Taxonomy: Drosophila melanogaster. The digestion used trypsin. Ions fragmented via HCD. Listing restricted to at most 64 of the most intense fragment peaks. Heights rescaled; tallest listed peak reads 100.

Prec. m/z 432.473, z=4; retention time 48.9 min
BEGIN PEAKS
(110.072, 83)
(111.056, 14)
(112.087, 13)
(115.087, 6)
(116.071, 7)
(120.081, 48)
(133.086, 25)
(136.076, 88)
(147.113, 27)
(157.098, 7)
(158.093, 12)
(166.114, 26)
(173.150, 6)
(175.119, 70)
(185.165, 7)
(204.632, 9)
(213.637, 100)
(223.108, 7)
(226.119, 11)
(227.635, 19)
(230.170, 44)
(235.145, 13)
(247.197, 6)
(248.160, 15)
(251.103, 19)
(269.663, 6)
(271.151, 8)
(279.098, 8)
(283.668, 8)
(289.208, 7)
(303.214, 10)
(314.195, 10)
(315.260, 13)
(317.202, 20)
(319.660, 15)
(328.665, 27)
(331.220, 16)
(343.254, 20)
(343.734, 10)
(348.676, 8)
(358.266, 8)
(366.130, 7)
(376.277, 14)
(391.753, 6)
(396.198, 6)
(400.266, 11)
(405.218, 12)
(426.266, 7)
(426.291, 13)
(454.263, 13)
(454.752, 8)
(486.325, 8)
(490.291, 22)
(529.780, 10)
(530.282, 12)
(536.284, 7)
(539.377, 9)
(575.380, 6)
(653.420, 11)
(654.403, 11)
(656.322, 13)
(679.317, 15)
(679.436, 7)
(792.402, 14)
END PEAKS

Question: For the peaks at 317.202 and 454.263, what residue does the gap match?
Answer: Observed difference: 137.061. Matching residue: histidine (H). Residue mass: 137.059.

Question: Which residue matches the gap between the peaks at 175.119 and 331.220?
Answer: Measured gap 156.101 versus residue mass 156.101: a match to arginine (R).

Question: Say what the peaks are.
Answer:
- 175.119: y1 +R
- 331.220: y2 +R
- 166.114: y2^2
- 348.676: y5^2 +SYD
- 405.218: y6^2 +L
- 454.752: y7^2 +V
- 536.284: y8^2 +Y
- 396.198: y9^3 +D
- 317.202: b1 +[TMT6plex]-S
- 454.263: b2 +H
- 227.635: b2^2
- 271.151: b3^2 +S
- 656.322: b4 +D
- 328.665: b4^2
- 158.093: y1-NH3
- 314.195: y2-NH3
- 679.317: y5-NH3
- 792.402: y6-NH3
- 319.660: b4-H2O^2
- 289.208: a1
- 426.266: a2
- 223.108: int(SY-CO)
- 251.103: int(SY)
- 279.098: int(DY)
- 366.130: int(SDY)
- 110.072: immonium H
- 112.087: immonium R-NH3
- 136.076: immonium Y
- 230.170: intact tag

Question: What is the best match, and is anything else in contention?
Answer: [TMT6plex]-SHSDYVLSYDRR
Match probability: 0.99

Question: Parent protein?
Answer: Endonuclease (EndoG, Q7JXB9), residues 89 to 100.

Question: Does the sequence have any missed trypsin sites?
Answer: The number of missed sites is 1: after R11.

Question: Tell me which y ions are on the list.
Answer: y1, y2, y5, y6, y7, y8 and y9.